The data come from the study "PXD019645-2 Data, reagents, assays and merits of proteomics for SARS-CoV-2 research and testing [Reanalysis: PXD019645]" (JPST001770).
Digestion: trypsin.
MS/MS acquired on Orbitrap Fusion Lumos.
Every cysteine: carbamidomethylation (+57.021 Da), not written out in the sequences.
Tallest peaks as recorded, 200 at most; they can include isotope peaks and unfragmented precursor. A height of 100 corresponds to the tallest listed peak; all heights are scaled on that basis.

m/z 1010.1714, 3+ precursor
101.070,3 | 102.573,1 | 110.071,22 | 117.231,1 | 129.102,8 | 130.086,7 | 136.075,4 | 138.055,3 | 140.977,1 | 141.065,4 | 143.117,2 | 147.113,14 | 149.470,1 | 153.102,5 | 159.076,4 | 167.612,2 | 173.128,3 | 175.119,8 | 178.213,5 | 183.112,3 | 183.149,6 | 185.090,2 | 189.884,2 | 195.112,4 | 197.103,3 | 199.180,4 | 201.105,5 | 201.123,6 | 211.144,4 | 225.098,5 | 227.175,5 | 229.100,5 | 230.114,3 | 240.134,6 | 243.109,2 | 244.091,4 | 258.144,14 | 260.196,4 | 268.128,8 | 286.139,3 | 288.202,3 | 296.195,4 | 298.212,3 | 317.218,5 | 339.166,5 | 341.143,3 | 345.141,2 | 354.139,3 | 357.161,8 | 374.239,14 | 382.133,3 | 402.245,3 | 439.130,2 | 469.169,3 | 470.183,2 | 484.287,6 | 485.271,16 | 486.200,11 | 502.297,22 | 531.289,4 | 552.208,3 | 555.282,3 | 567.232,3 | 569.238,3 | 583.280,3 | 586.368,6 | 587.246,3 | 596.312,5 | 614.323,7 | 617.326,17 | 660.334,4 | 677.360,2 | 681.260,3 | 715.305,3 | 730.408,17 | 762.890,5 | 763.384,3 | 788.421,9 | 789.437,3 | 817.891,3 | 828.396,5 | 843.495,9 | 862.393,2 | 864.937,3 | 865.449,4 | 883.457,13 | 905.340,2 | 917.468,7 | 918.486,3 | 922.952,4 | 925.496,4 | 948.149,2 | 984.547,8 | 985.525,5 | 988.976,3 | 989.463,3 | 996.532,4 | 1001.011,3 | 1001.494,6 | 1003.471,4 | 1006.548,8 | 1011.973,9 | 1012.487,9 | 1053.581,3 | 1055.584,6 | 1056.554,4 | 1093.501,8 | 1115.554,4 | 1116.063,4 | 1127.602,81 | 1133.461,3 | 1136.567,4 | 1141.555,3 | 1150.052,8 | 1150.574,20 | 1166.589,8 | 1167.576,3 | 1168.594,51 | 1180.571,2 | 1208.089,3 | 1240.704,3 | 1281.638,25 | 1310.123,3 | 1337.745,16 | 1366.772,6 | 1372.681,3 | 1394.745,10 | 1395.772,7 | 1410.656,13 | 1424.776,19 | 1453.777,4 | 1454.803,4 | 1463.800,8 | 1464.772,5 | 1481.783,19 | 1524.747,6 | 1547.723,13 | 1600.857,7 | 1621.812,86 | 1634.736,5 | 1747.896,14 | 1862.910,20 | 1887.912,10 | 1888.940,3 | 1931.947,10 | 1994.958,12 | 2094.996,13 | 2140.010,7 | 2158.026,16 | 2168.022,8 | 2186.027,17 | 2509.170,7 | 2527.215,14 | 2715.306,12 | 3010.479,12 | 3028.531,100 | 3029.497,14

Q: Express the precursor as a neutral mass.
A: In daltons, 3027.492, from (m/z − 1.00728) × 3.

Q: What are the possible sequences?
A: LSLPMQETQLCSTDSPLPLEKEEQVR (99%)

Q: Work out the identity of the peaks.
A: [(175.12, "y1"), (402.25, "y3"), (531.29, "y4"), (660.33, "y5"), (788.42, "y6"), (917.47, "y7"), (1127.60, "y9"), (1240.70, "y10"), (1337.75, "y11"), (1424.78, "y12"), (1887.91, "y16"), (1001.01, "y17++"), (1115.55, "y19++"), (2715.31, "y23"), (201.12, "b2"), (183.11, "b2-H2O"), (296.20, "b3-H2O"), (2095.00, "b19-NH3"), (173.13, "a2"), (101.07, "Q immonium"), (1116.06, "y19++ isotope")]